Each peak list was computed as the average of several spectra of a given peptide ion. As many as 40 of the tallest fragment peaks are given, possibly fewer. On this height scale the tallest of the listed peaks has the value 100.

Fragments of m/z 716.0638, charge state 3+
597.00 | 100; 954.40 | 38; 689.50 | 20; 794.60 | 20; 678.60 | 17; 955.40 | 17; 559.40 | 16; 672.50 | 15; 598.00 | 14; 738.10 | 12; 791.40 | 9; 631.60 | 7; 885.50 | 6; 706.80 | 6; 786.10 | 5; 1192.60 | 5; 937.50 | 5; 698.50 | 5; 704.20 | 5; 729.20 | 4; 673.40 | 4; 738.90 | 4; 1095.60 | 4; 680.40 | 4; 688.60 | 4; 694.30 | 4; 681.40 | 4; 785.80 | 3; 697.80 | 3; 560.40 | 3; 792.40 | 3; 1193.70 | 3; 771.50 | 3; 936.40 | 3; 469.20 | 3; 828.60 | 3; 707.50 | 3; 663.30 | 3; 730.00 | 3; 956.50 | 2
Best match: QLHNNAIYPPINVLPSLSR (very likely, 90%)
Molecular formula: C97H156N28O27
Calculated monoisotopic mass: 2145.1695 Da
Cleavages seen: 7 of 18
Organism: Schizosaccharomyces pombe
Residues whose order the peaks leave open: Q1-I7, P10-I11, P15-R19
Peak assignments:
- y5, 559.40
- y5 M+1, 560.40
- y11(2+), 597.00
- b11(2+), 631.60
- y6, 672.50
- y6 M+1, 673.40
- y12(2+), 678.60
- b12(2+), 688.60
- b13(2+), 738.10
- y7, 771.50
- b7, 791.40
- b7 M+1, 792.40
- b14(2+), 794.60
- y8, 885.50
- b8-18, 936.40
- b8-17, 937.50
- b8, 954.40
- b8 M+1, 955.40
- y10, 1095.60
- y11, 1192.60
- y11 M+1, 1193.70

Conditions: Sample species: Schizosaccharomyces pombe. These are CID spectra. Fragment tolerance: 0.5 m/z.